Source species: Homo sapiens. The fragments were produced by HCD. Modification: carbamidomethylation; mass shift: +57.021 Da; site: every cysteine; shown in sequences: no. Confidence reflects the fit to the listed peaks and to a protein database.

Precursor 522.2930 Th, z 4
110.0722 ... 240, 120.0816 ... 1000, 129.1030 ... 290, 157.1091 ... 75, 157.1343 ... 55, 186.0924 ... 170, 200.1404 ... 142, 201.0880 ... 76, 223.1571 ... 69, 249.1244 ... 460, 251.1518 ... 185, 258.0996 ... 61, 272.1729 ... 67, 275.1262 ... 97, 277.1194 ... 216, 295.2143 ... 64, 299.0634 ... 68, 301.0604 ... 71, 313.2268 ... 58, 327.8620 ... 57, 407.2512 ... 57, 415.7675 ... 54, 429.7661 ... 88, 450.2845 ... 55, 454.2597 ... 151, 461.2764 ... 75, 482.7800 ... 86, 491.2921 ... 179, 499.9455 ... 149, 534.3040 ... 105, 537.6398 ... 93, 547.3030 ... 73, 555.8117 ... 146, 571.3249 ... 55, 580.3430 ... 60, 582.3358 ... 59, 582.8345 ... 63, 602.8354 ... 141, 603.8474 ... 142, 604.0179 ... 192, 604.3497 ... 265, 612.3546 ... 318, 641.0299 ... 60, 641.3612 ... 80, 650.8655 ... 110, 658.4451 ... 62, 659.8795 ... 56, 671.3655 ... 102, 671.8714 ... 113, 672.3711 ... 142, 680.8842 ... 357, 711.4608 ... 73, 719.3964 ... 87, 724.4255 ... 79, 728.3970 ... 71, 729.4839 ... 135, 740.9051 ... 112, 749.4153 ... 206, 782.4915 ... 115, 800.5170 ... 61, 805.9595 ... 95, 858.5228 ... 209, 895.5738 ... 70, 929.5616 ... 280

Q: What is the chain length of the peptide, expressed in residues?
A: Residues: 17.

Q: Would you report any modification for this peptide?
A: No, none to report.

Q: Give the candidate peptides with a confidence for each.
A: FEAKIHHLETRPAQRPR
Confidence: 0.99
Runners-up: none close

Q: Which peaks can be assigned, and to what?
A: immonium F 120.0816, a2 249.1244, y11^2+ 680.8842, y10^2+ 612.3546, y15^3+ isotope 604.3497, immonium H 110.0722, b2 277.1194, y12^2+ 749.4153, y15^3+ 604.0179, int(IH) 251.1518, y8^2+ 491.2921, y11^3+ 454.2597, y12^3+ 499.9455, y9^2+ 555.8117, y10-NH3^2+ 603.8474, y11-NH3^2+ 672.3711, int(AK) 200.1404, y12-NH3^2+ 740.9051, int(HH) 275.1262, y13^2+ 805.9595, y13^3+ 537.6398, y8-NH3^2+ 482.7800, y6 724.4255, int(EA) 201.0880, y1-H2O 157.1091, y9-NH3^2+ 547.3030, int(IH-CO) 223.1571, y2 272.1729, y14^3+ 580.3430, int(AKI) 313.2268, y8^3+ 327.8620, int(AKIH) 450.2845, b5-H2O 571.3249

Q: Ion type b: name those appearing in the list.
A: b2.